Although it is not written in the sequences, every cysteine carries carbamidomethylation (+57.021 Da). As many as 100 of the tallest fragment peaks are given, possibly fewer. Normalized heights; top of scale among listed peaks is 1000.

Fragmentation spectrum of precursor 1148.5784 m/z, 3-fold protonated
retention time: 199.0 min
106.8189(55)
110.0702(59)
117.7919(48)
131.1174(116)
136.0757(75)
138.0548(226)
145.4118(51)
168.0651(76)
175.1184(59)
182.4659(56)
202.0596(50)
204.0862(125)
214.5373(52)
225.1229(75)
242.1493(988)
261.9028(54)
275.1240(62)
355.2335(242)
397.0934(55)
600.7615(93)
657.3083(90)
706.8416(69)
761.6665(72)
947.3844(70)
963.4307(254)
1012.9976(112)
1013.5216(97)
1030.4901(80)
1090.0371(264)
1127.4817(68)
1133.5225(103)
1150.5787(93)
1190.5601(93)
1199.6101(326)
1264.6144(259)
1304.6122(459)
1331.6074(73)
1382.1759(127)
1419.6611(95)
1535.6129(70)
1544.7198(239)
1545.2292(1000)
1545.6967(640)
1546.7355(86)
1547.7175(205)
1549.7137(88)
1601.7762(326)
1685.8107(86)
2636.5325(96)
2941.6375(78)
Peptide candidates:
1. IQIPNDSRPEN[+0.9840]PGPLGPISGVGGGGLGSGSDDNALK | 65%
2. IQIPNDSRPENPGPLGPISGVGGGGLGSGSDDNALK selected as M+1 | 25%
A deamidated peptide is hard to tell from a heavier isotope of the unmodified one.
Protein match: WD repeat-containing protein 81 (WDR81, Q562E7)
Protein positions: 1568-1603
Organism: Homo sapiens
Ions assigned (best match): 225.12 [b(2)-NH3], 242.15 [b(2)], 355.23 [b(3)], 657.31 [y(6)-H2O], 963.43 [y(10)], 1013.00 [y(23)(2+)], 1030.49 [y(33)(3+)], 1090.04 [y(25)(2+)], 1133.52 [y(12)], 1150.58 [b(10)], 1190.56 [y(13)], 1304.61 [y(15)], 1382.18 [y(30)(2+)], 1419.66 [b(13)], 1545.23 [y(33)(2+)], 1547.72 [y(18)], 1601.78 [y(34)(2+)]

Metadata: Sampled organism(s): Homo sapiens. The sample: fraction: 09. Protein digestion was performed with trypsin. The fragments were produced by HCD.